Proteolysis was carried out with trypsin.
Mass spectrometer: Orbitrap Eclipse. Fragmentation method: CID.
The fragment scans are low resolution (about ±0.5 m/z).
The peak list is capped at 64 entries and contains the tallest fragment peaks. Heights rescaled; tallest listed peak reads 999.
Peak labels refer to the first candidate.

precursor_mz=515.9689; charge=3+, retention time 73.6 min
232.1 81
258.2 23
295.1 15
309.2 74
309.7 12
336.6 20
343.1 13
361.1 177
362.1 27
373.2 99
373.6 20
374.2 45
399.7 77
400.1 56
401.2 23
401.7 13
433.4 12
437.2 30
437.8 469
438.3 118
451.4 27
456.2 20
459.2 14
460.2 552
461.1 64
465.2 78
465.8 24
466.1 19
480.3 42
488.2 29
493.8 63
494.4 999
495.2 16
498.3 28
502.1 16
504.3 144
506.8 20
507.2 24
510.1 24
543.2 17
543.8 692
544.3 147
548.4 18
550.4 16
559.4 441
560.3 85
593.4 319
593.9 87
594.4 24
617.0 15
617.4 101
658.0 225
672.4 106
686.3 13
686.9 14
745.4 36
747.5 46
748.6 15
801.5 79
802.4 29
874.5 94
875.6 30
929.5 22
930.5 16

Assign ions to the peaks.
232.1 -> y2 +GR; 361.1 -> y3 +E; 460.2 -> y4 +V; 559.4 -> y5 +V; 672.4 -> y6 +L; 336.6 -> y6 2+; 801.5 -> y7 +E; 929.5 -> y8 +Q; 465.2 -> y8 2+; 504.3 -> b2 +(tmtpro)-QA; 617.4 -> b3 +L; 745.4 -> b4 +Q; 373.2 -> b4 2+; 874.5 -> b5 +E; 437.8 -> b5 2+; 494.4 -> b6 2+ +L; 543.8 -> b7 2+ +V; 593.4 -> b8 2+ +V; 658.0 -> b9 2+ +E; 362.1 -> y3 M+1; 461.1 -> y4 M+1; 560.3 -> y5 M+1; 802.4 -> y7 M+1; 875.6 -> b5 M+1; 930.5 -> y8 M+1

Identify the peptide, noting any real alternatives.
(tmtpro)-QALQELVVEGR, 99%